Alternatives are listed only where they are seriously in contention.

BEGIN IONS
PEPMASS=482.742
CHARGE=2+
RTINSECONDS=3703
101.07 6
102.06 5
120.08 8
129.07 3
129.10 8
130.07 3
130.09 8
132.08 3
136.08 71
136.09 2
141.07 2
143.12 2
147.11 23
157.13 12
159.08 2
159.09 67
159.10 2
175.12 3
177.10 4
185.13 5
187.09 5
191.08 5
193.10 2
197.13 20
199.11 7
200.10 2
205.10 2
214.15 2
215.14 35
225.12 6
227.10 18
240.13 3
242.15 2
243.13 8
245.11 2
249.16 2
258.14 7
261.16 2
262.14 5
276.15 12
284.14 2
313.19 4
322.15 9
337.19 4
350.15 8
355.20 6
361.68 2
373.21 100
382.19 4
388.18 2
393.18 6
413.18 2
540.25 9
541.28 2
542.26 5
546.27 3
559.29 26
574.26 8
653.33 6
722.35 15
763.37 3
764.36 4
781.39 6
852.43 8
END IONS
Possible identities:
1) ELYWPEK - 0.99
Monoisotopic mass: 963.4702 Da
Explained intensity: 74%
Backbone bonds with an ion: 5 of 6
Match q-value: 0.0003
Source protein: NAD-dependent epimerase/dehydratase domain-containing protein (AXG93_464s1100, A0A176WQI7)
Measured neutral mass: 963.469 Da
Residues the ladder does not order: E1-L2
Peaks accounted for:
ion	m/z
y3	373.21
Imm-Y	136.08
Imm-W	159.09
a2	215.14
y4	559.29
y1	147.11
int. PE	227.10
y5	722.35
y2	276.15
int. YW-CO	322.15
int. YW	350.15
y1-NH3	130.09
y1-H2O	129.10
b4-H2O	574.26
b2	243.13
int. PE-CO	199.11
y2-H2O	258.14
y3-H2O	355.20
b2-H2O	225.12
y4-NH3	542.26
a1	102.06
y4-H2O	541.28
b3-H2O	388.18
y5²⁺	361.68
int. WPE	413.18
int. WP	284.14
Probably mixed in: LAQIFMDK (2+), giving b2 185.13, y2 262.14, b3 313.19, y3 393.18, y4 540.25, y5 653.33, y6 781.39, y7 852.43

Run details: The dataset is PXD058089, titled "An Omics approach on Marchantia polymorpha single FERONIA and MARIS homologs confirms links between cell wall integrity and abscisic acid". The sample was prepared from Marchantia polymorpha. Sample conditions: run type: fraction series; material: thallus with rhizoids; pooled conditions: Tak-1, Tak-2, Mpfer-1, Mpmri-1; extract: strong cation exchange fractionation; fraction: SCX fraction 6. Peptides were produced with trypsin as the protease. Data were collected with HCD fragmentation on Q Exactive Plus.